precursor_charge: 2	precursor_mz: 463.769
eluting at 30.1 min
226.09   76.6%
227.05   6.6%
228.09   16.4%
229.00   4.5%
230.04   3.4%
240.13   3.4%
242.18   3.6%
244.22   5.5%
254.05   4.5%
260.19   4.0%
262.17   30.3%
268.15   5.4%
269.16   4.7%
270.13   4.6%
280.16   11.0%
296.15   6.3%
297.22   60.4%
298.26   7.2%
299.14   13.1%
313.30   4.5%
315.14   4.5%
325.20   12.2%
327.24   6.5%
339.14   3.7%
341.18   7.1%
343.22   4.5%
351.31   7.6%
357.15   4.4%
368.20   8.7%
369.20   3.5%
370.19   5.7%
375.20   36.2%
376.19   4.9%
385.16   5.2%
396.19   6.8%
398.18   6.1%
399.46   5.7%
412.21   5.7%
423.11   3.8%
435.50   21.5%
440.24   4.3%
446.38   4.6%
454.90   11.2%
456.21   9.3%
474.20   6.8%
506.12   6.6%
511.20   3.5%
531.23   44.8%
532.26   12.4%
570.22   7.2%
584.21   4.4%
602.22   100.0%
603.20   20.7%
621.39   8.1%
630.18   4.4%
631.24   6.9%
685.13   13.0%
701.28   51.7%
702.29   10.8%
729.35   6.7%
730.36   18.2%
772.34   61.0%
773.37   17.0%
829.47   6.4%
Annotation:
262.17: y2
375.20: y3
474.20: y4
531.23: y5
602.22: y6
701.28: y7
772.34: y8
435.50: y9^2
226.09: b3
325.20: b4
396.19: b5
357.15: y3-H2O
456.21: y4-H2O
584.21: y6-H2O
297.22: a4
368.20: a5
454.90: precursor-H2O^2
376.19: y3+i
532.26: y5+i
603.20: y6+i
702.29: y7+i
773.37: y8+i
Interpretation: GPAVAGVLDK (99%)
Molecular formula: C41H71N11O13 | Calculated monoisotopic mass: 925.5233 Da | Explained intensity: 70% | Stretches of unproven order: D9-K10

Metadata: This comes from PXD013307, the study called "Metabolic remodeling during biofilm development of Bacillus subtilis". The material is from Bacillus subtilis subsp. subtilis NCIB 3610 = ATCC 6051 = DSM 10. The sample: strain: NCIB 3610; material: pellicle biofilm cells; time: 32 h. Digestion enzyme: trypsin. Ion dissociation was performed by HCD. Fragment tolerance: 0.5 m/z.